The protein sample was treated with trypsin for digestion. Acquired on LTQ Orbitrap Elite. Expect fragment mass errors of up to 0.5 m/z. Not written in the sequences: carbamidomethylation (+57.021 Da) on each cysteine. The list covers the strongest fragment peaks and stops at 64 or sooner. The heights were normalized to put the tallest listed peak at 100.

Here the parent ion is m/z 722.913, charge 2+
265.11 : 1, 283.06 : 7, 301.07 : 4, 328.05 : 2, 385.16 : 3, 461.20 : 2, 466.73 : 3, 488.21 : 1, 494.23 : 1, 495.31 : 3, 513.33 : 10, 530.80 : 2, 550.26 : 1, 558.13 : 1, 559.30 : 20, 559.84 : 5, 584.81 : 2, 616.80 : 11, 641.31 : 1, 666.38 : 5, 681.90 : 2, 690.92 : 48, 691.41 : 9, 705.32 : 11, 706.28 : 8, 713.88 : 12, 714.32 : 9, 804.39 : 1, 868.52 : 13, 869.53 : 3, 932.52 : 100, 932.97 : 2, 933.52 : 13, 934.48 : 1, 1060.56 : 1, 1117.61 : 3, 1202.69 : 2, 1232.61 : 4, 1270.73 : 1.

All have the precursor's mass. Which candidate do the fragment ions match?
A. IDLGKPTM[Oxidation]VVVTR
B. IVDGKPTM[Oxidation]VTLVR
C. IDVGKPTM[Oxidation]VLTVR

B
The number of matched b and y ions is 2 for A, 14 for B and 12 for C.

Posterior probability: 99%
Peaks accounted for: b3 328.05, b4 385.16, y8²⁺ 466.73, y4 488.21, b5-H2O 495.31, b5 513.33, y10²⁺ 559.30, y11²⁺ 616.80, y12²⁺ 666.38, precursor-H2O²⁺ 713.88, y8 932.52, y10 1117.61, y11 1232.61, b12 1270.73